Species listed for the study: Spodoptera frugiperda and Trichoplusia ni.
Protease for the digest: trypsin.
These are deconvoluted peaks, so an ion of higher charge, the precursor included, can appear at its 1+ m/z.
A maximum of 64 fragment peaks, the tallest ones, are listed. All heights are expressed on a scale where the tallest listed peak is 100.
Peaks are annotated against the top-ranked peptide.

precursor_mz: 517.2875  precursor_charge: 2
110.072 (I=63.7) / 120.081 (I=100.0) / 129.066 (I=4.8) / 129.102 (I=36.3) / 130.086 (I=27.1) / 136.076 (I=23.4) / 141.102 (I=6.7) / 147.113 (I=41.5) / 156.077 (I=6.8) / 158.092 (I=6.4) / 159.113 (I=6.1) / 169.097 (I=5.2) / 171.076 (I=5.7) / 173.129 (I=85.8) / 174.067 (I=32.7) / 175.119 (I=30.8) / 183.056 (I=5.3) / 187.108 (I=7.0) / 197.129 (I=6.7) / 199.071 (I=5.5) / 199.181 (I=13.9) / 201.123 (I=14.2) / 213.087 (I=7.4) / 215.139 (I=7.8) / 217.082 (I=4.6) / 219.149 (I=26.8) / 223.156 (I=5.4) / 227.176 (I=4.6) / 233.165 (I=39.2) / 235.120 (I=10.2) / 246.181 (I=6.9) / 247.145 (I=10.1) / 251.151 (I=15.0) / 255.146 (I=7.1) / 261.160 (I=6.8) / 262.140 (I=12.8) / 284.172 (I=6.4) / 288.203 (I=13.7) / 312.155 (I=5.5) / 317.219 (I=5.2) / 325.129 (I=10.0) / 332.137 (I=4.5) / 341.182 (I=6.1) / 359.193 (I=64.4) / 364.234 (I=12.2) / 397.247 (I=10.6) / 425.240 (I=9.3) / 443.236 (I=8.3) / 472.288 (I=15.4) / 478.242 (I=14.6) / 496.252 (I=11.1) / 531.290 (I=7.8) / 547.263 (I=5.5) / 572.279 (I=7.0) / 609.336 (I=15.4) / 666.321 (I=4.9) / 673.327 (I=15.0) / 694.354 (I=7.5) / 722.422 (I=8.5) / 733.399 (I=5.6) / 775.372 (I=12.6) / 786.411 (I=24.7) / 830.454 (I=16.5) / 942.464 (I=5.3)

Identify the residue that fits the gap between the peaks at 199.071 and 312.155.
Between the peaks lies a gap of 113.084, matching leucine or isoleucine (L/I), for which the residue mass is 113.084.

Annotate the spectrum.
147.11 y1 +K | 262.14 y2 +D | 359.19 y3 +P | 496.25 y4 +H | 609.34 y5 +L | 722.42 y6 +I | 199.07 b2 +[Gln->pyro-Glu]-QS | 312.16 b3 +L | 425.24 b4 +I | 129.10 y1-H2O | 130.09 y1-NH3 | 341.18 y3-H2O | 478.24 y4-H2O | 171.08 a2 | 397.25 a4 | 364.23 int(ILH) | 110.07 immonium H

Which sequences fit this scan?
1. [Gln->pyro-Glu]-QSLILHPDK (very strong, 99%)

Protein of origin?
Translocation protein SEC63 homolog (LOC118281641, A0A9R0ESW4, Spodoptera frugiperda), residues 128 to 136 (shared; other genes: 2).